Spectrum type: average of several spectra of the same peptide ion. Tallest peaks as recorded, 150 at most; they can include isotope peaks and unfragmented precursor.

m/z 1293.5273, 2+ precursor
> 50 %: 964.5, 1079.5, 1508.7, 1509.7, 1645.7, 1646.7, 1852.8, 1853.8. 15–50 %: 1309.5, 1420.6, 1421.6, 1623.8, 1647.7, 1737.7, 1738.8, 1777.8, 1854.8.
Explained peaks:
- y9, 964.5
- y10, 1079.5
- y12, 1309.5
- y13-NH3, 1420.6
- y13-NH3 13C, 1421.6
- y14, 1508.7
- y14 13C, 1509.7
- y15, 1645.7
- y15 13C, 1646.7
- b14, 1737.7
- b14 13C, 1738.8
- b15, 1852.8
- b15 13C, 1853.8
Match: NWFTNFMHAQTEDDDQTDGEGK (confidence 90%)
Mods: none | Calculated monoisotopic mass: 2585.0401 Da | Backbone bonds with an ion: 7 of 21 | Order not fixed by the main ion series: N1-M7, A9-Q10, T11-E12, Q16-K22

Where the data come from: The sample analysed here came from Plasmodium falciparum. Fragmentation: CID. Low-resolution MS/MS; allow 0.5 m/z on fragment masses.